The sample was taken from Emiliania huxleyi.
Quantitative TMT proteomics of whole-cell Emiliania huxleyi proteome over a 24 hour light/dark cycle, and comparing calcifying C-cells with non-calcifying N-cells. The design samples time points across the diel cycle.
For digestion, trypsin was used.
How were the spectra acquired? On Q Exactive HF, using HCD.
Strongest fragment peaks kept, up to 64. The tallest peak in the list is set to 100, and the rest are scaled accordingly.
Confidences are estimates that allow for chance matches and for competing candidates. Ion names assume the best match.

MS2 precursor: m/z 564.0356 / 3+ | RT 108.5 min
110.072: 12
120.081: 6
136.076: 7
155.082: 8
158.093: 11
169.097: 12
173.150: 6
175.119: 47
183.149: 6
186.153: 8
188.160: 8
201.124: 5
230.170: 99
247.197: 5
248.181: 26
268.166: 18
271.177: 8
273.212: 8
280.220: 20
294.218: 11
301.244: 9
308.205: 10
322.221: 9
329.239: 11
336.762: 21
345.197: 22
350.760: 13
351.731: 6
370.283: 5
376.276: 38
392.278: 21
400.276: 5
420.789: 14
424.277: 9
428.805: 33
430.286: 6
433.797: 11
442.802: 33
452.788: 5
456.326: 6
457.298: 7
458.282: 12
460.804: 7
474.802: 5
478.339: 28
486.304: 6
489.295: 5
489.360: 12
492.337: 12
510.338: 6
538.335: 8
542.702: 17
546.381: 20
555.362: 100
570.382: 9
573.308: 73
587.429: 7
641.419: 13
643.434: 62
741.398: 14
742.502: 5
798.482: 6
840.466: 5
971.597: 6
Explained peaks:
230.170: intact tag
643.434: y4
376.276: y1
546.381: y3
542.702: parent-64^3
350.760: b2^2
489.360: y2
294.218: b1^2
424.277: b3^2
322.221: y4^2
587.429: b1
474.802: b4^2
742.502: y5
Ranking:
#1 [+229.1629]-K[+229.1629]LM[+15.9949]TVPGLK[+229.1629], firm
PTMs: a TMT 6/10/11-plex tag on the N-terminus, a TMT 6/10/11-plex tag on K1, oxidation on M3 and a TMT 6/10/11-plex tag on K9
Mass error: +1.1 ppm
Matched intensity: 29%
Backbone bonds with an ion: 8 of 8
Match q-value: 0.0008
Residues the ladder does not order: none